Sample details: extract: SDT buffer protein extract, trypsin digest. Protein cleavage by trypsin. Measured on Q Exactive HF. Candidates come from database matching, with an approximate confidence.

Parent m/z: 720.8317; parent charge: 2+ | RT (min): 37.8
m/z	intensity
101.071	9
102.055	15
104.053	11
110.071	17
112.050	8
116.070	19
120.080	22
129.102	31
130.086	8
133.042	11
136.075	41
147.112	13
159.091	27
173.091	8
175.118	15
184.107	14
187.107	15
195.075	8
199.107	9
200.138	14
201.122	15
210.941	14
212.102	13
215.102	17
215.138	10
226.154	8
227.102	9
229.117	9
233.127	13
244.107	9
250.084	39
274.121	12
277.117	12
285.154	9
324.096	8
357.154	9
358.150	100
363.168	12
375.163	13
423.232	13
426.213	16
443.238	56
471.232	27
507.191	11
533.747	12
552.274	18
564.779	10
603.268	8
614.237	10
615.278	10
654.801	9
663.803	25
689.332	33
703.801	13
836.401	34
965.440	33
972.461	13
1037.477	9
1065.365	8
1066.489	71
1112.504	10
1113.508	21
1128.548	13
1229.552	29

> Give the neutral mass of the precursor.
1439.649 Da, where the mass equals 2 times (m/z − 1.00728).

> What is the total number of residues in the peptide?
Peptide length = 11 residues.

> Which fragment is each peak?
Imm-E	102.055
Imm-H	110.071
Imm-F	120.080
Imm-Y	136.075
y1	175.118
a2	184.107
b2-NH3	195.075
b2	212.102
b3-H2O	357.154
b3	375.163
y3	423.232
y8^2+	533.747
y4	552.274
y9^2+	615.278
y10-H2O^2+	654.801
y10^2+	663.803
y5	689.332
y6	836.401
y7	965.440
y8	1066.489
y9	1229.552

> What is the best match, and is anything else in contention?
NPYTEFHEFTR
Assignment confidence: firm, 99%